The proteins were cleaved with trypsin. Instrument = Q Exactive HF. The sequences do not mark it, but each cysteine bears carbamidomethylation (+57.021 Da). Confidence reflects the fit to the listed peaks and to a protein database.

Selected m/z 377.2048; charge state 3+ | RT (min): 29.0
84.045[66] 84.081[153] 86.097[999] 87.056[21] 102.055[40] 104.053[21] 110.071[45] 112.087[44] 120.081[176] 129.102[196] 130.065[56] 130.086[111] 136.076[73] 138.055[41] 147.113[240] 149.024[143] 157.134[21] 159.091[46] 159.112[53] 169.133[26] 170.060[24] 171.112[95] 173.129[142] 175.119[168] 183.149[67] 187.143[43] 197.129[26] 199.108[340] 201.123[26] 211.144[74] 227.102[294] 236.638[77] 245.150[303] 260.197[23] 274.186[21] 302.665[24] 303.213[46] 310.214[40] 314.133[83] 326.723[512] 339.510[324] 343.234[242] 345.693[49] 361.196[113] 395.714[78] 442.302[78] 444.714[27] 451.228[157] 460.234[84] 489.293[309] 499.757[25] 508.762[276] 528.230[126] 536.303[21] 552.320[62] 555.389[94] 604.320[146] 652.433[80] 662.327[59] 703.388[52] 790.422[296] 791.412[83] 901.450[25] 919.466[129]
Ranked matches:
1) LPESVDWRK (99%)
Elemental formula: C51H80N14O15
Calculated monoisotopic mass: 1128.5928 Da
Order not shown by the fragments: none
Identified fragments: 84.045 E-H2O immonium, 84.081 K-NH3 immonium, 86.097 L/I immonium, 102.055 E immonium, 112.087 R-NH3 immonium, 129.102 y1-H2O, 130.086 y1-NH3, 147.113 y1, 159.091 W immonium, 183.149 a2, 199.108 internal-PE-CO, 211.144 b2, 227.102 internal-PE, 236.638 y3-NH3++, 245.150 y3++, 302.665 y4++, 303.213 y2, 314.133 internal-PES, 339.510 y8+++, 395.714 y6++, 451.228 y7-H2O++, 460.234 y7++, 489.293 y3, 499.757 y8-H2O++, 508.762 y8++, 528.230 internal-PESVD, 604.320 y4, 703.388 y5, 790.422 y6, 901.450 y7-H2O, 919.466 y7